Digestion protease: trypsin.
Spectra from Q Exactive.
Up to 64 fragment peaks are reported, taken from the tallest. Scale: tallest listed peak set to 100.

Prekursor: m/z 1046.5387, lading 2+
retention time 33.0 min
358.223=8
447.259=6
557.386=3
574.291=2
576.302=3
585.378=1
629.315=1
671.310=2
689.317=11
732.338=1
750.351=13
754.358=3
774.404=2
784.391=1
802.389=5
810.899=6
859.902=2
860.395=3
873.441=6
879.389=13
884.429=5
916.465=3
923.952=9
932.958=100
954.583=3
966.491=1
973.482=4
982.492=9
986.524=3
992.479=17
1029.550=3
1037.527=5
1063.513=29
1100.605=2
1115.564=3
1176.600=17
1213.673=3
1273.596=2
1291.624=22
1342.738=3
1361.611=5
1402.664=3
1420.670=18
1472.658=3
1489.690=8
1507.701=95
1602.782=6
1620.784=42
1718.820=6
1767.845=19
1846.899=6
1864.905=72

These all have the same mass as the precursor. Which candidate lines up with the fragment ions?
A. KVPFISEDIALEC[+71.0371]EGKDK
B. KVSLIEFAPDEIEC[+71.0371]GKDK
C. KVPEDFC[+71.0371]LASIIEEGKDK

A, which is KVPFISEDIALEC[+71.0371]EGKDK. Matched fragment ions of the b and y series: 22 for A, 9 for B and 8 for C.

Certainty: good
Fragment assignments:
  447.259 y4
  557.386 a5
  574.291 int PFISE
  576.302 y5
  585.378 b5
  689.317 int PFISED
  732.338 y6-H2O
  750.351 y6
  754.358 y13^2
  802.389 y14-NH3^2
  810.899 y14^2
  879.389 y7
  884.429 y15^2
  923.952 y16-H2O^2
  932.958 y16^2
  973.482 b17^2
  982.492 y17^2
  992.479 y8
  1037.527 prec-H2O^2
  1063.513 y9
  1100.605 b10
  1176.600 y10
  1291.624 y11
  1342.738 b12
  1402.664 y12-H2O
  1420.670 y12
  1489.690 y13-H2O
  1507.701 y13
  1602.782 y14-H2O
  1620.784 y14
  1767.845 y15
  1846.899 y16-H2O
  1864.905 y16